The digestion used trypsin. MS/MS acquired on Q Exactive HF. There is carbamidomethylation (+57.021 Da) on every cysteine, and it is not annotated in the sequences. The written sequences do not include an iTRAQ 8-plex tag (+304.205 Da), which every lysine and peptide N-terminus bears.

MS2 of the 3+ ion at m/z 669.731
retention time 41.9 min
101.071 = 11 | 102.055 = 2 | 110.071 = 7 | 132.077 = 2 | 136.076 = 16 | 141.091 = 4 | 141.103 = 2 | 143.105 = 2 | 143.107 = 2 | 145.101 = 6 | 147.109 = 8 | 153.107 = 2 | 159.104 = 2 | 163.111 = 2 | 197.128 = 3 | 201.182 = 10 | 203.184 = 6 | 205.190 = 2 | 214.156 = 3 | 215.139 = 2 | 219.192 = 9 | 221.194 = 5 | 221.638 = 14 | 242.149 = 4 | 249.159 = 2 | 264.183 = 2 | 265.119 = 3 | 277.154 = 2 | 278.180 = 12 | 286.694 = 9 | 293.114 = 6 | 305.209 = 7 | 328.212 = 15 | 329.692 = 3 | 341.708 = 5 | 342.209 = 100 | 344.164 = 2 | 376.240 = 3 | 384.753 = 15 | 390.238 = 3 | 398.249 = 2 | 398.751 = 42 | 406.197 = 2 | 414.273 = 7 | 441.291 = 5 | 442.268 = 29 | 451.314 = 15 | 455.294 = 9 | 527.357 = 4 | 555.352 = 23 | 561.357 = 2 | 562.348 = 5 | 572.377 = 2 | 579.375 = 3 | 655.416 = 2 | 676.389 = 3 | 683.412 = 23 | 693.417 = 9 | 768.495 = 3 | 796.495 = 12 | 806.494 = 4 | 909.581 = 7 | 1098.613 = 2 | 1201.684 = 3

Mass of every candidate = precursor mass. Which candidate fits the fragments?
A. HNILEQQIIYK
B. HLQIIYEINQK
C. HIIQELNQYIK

Select B (HLQIIYEINQK). How many b and y ions match? 3 for A, 16 for B and 7 for C.

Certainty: very high, 99%
Marked peaks:
imm Q: 101.07
imm E: 102.06
imm H: 110.07
imm Y: 136.08
internal-LQ-CO: 214.16
b1^2: 221.64
internal-LQ: 242.15
internal-IY-CO: 249.16
internal-YE-CO: 265.12
internal-IY: 277.15
b2^2: 278.18
internal-YE: 293.11
intact tag: 305.21
b3^2: 342.21
b4-NH3^2: 390.24
b4^2: 398.75
internal-IYE: 406.20
a1: 414.27
b1: 442.27
y1: 451.31
b5^2: 455.29
a2: 527.36
b2: 555.35
y2-NH3: 562.35
y2: 579.38
a3: 655.42
y3-NH3: 676.39
b3: 683.41
y3: 693.42
a4: 768.50
b4: 796.50
y4: 806.49
b5: 909.58
y6: 1098.61
b7: 1201.68